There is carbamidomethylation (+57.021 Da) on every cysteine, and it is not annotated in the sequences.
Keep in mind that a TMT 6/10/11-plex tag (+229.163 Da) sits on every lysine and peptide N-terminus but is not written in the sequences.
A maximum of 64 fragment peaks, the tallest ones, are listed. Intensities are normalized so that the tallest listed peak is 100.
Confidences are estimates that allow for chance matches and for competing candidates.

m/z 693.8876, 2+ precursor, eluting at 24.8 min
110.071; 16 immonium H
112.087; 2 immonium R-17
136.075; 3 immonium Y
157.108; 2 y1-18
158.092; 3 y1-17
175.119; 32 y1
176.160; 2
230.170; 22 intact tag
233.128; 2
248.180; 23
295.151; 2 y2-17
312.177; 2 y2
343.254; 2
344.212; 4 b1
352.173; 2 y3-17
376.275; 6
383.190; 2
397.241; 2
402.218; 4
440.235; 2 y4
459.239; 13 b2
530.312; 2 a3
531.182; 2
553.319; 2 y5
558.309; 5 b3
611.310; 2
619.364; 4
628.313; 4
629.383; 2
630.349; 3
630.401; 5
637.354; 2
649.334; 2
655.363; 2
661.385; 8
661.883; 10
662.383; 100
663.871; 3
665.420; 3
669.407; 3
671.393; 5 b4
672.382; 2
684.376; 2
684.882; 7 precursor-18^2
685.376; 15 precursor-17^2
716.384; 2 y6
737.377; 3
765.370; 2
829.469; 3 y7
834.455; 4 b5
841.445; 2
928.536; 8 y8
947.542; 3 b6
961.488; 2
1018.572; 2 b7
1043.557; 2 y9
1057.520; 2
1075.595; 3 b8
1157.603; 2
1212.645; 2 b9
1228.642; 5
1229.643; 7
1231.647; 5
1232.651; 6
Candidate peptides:
1) NDVIYIAGHR (99%)
Calculated monoisotopic mass: 1385.7618 Da | Bonds covered: 9 of 9 | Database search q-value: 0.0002 | From protein: GDP-L-fucose synthase (fcl, A0A6P1ZLX3) | Taxon: Oceanidesulfovibrio marinus | Neutral mass: 1385.761 Da

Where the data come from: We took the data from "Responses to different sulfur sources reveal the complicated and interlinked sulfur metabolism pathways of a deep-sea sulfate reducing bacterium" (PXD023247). Source species: Oceanidesulfovibrio marinus. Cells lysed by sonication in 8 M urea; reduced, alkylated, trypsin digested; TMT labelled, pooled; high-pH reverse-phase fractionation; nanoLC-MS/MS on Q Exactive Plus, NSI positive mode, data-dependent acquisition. The sample: run type: fraction series; strain: CS1; material: cells. Protein digestion was performed with trypsin. MS2 spectra: HCD, acquired on Q Exactive Plus.